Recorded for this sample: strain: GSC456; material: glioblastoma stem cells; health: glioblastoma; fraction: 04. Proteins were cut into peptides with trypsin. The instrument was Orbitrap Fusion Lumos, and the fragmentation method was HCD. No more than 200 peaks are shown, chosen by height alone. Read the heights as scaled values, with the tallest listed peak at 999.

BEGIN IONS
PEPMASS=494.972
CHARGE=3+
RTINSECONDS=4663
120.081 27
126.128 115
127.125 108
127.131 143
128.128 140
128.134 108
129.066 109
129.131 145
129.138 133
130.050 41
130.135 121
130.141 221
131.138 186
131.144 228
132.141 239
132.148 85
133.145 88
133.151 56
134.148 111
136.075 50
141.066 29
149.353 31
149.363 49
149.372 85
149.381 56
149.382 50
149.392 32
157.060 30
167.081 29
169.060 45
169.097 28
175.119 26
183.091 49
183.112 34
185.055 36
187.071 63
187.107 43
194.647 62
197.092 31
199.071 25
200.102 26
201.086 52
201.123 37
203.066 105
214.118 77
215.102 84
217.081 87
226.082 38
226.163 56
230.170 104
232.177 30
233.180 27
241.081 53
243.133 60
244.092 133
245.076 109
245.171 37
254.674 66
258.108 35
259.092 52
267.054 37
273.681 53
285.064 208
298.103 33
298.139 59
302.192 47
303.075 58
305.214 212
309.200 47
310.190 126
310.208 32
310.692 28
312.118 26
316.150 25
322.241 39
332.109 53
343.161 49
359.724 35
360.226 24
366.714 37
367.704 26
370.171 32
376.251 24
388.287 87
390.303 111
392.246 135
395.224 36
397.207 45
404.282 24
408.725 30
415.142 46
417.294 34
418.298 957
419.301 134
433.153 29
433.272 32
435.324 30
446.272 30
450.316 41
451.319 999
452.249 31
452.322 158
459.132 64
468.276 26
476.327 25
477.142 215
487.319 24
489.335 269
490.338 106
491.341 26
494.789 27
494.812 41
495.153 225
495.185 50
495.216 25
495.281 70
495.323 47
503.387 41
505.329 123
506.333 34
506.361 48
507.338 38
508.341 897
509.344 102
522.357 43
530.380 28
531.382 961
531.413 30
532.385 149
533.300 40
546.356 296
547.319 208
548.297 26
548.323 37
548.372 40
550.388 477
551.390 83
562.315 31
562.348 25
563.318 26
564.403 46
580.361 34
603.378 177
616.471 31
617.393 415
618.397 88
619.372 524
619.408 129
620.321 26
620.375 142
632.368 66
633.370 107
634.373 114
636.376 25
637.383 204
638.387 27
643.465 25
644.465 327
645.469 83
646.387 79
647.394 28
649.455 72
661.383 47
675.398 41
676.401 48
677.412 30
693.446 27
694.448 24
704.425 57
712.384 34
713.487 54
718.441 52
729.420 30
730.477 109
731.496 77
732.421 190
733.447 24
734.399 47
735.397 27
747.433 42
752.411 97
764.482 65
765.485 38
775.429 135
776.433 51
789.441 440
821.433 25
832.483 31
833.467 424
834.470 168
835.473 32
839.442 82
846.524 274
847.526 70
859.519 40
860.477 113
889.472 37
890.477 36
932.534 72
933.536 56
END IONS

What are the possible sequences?
[TMTpro]-IILSDEGK[TMTpro]
Posterior probability: 99%
Also possible: none close

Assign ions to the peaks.
126.128 (reporter ion) | 127.125 (reporter ion) | 127.131 (reporter ion) | 128.128 (reporter ion) | 128.134 (reporter ion) | 129.131 (reporter ion) | 129.138 (reporter ion) | 130.135 (reporter ion) | 130.141 (reporter ion) | 131.138 (reporter ion) | 131.144 (reporter ion) | 132.141 (reporter ion) | 132.148 (reporter ion) | 133.145 (reporter ion) | 133.151 (reporter ion) | 134.148 (reporter ion) | 169.060 (internal-EG-H2O) | 183.112 (internal-LS-H2O) | 185.055 (internal-SD-H2O) | 187.071 (internal-EG) | 201.123 (internal-LS) | 203.066 (internal-SD) | 217.081 (internal-DE-CO) | 226.163 (y1²⁺) | 245.076 (internal-DE) | 254.674 (y2²⁺) | 298.139 (internal-LSD-H2O) | 305.214 (tag ion) | 310.190 (y3-H2O²⁺) | 310.692 (y3-H2O²⁺ isotope) | 316.150 (internal-LSD) | 332.109 (internal-SDE) | 367.704 (y4-H2O²⁺) | 390.303 (a1) | 418.298 (b1) | 419.301 (b1 isotope) | 451.319 (y1) | 452.322 (y1 isotope) | 503.387 (a2) | 508.341 (y2) | 509.344 (y2 isotope) | 531.382 (b2) | 532.385 (b2 isotope) | 616.471 (a3) | 619.372 (y3-H2O) | 620.375 (y3-H2O isotope) | 637.383 (y3) | 638.387 (y3 isotope) | 644.465 (b3) | 645.469 (b3 isotope) | 713.487 (b4-H2O) | 731.496 (b4) | 734.399 (y4-H2O) | 735.397 (y4-H2O isotope) | 752.411 (y4) | 821.433 (y5-H2O) | 839.442 (y5) | 846.524 (b5) | 847.526 (b5 isotope)

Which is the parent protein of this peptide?
Transcriptional enhancer factor TEF-3 (TEAD4, Q15561), residues 66 to 73; it is shared, with other genes numbering 3.

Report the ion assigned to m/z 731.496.
For m/z 731.496, the assignment is b4: the first 4 residues (IILS), charge 1+.

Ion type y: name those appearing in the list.
y1, y2, y3, y4 and y5.